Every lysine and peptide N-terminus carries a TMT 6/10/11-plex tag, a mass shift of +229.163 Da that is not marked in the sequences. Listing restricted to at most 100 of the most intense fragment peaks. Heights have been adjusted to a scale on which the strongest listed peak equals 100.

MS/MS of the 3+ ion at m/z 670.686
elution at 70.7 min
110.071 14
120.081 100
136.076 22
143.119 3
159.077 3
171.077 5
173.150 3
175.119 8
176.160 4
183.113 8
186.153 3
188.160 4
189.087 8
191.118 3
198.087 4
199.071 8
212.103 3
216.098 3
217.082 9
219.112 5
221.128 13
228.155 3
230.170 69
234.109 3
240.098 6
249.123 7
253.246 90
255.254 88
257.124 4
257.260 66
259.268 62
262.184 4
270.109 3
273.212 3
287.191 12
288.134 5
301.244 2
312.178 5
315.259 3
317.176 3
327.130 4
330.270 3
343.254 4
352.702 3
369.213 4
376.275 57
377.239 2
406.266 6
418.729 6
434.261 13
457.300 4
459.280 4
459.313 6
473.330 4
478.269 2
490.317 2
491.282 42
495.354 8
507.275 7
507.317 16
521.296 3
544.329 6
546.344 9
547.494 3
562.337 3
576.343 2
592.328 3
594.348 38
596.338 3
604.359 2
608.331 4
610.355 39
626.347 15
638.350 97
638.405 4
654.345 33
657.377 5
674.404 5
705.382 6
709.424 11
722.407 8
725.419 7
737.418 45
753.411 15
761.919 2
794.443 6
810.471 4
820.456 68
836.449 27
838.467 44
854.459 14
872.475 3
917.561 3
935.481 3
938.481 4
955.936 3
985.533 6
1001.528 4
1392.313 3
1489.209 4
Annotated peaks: 376.275 y_1 +K, 287.191 b_1 +G, 434.261 b_2 +F, 491.282 b_3 +G, 638.350 b_4 +F, 737.418 b_5 +V, 838.467 b_6 +T, 985.533 b_7 +F, 459.313 y_2-CH4SO, 546.344 y_3-CH4SO, 592.328 y_3-H2O, 674.404 y_4-CH4SO, 820.456 b_6-H2O, 406.266 a_2, 610.355 a_4, 709.424 a_5, 810.471 a_6, 120.081 immonium F, 230.170 cleaved tag
Top candidate: GFGFVTFASEQSM[+15.9949]K
Certainty: 98%
Chemical formula: C86[13C]8H142N18[15N]2O26S | Intensity explained: 44% | Cleavages seen: 8 of 13 | Protein match: RRM domain-containing protein (KIW84_050180, A0A9D5AC37) | Location: 47-60 | Protein's organism: Pisum sativum | Neutral mass: 2009.036 Da | Order not fixed by the main ion series: A8-M13

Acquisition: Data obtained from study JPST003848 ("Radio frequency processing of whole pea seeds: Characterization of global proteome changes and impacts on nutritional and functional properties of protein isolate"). Source organism: Lathyrus oleraceus subsp. oleraceus. The sample: material: seed protein isolate. Proteolysis: trypsin. Mass spectrometer used: Q Exactive.